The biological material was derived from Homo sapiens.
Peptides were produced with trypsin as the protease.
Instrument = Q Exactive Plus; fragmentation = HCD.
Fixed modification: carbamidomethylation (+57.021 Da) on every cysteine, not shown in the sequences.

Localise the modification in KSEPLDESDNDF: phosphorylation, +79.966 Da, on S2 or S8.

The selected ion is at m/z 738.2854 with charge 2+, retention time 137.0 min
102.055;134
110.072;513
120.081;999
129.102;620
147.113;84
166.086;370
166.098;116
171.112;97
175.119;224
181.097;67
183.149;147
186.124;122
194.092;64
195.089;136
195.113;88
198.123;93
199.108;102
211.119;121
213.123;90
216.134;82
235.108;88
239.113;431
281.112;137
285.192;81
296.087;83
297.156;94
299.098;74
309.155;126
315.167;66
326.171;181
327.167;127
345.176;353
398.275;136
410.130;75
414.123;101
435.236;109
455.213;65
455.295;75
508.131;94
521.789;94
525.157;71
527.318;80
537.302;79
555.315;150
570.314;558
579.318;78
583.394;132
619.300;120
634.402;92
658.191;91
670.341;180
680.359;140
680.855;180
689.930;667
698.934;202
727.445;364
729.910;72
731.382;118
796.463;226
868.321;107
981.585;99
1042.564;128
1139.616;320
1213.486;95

The modification lies on S8, hence KSEPLDES[+79.9663]DNDF. Evidence: b3 at 345.176, b5 at 555.315 and b6 at 670.341. Fits S8. Does not fit S2.

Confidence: firm
Fragment ions: imm E at 102.055, imm F at 120.081, y1 at 166.086, b2-H2O at 198.123, b2-NH3 at 199.108, b2 at 216.134, y2 at 281.112, internal PLD at 326.171, b3-H2O at 327.167, b3 at 345.176, internal EPLD at 455.213, internal LDES[+79.9663] at 525.157, a5 at 527.318, b5-H2O at 537.302, b5 at 555.315, b6 at 670.341